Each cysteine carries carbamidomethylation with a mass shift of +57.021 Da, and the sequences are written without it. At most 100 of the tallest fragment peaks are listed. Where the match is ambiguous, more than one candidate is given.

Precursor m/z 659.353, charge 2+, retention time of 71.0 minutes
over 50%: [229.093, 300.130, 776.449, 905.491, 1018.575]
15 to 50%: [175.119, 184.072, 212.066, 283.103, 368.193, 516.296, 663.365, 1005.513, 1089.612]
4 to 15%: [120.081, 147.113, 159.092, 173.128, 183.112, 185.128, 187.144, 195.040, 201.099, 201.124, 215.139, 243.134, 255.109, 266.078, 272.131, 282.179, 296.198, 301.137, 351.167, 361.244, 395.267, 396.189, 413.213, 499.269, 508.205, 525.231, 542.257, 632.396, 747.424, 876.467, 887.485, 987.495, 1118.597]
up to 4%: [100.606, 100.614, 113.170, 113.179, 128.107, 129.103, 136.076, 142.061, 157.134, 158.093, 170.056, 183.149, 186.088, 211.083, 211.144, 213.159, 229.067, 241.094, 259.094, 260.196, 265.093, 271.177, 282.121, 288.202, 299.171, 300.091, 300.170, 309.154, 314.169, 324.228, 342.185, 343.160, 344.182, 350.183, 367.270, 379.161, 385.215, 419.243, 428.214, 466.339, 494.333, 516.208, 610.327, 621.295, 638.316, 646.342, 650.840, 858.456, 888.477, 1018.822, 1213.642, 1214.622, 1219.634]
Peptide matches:
1. NNALELFPMLR 0.99
Mods: none | Molecular formula: C59H96N16O16S | Calculated mass: 1316.6911 Da | Intensity explained: 72% | Bond coverage: 9 of 10 | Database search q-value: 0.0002 | Species: Psylliodes chrysocephalus | Neutral mass: 1316.691 Da
Explained peaks:
120.081 → imm. F
157.134 → int. AL-CO
158.093 → y(1)-NH3
175.119 → y(1)
185.128 → int. AL
186.088 → int. NA
201.099 → a(2)
211.083 → b(2)-H2O
212.066 → b(2)-NH3
215.139 → int. LE-CO
229.093 → b(2)
243.134 → int. LE
271.177 → y(2)-NH3
282.121 → b(3)-H2O
283.103 → b(3)-NH3
288.202 → y(2)
299.171 → int. NAL
300.130 → b(3)
314.169 → int. ALE
342.185 → int. PML
396.189 → b(4)-NH3
413.213 → b(4)
419.243 → y(3)
428.214 → int. NALE
499.269 → y(4)-NH3
516.296 → y(4)
525.231 → b(5)-NH3
542.257 → b(5)
638.316 → b(6)-NH3
646.342 → y(5)-NH3
650.840 → prec-NH3 2+
663.365 → y(5)
776.449 → y(6)
887.485 → y(7)-H2O
905.491 → y(7)
1018.575 → y(8)
1089.612 → y(9)
Likely also present: VTIEEDGTITIK/2 at m/z 659.86, with y(1) 147.113, b(2) 201.124, y(2) 260.196, y(3) 361.244, y(6) 632.396, y(7) 747.424, y(8) 876.467, y(9) 1005.513, y(10) 1118.597, y(11) 1219.634

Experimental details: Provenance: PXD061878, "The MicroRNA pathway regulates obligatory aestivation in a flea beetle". The sample was prepared from Psylliodes chrysocephalus. Experimental condition: material: whole body, adult females (pool of 4). The peptides come from proteins digested with trypsin. Instrument used: Q Exactive. Fragmentation used: HCD.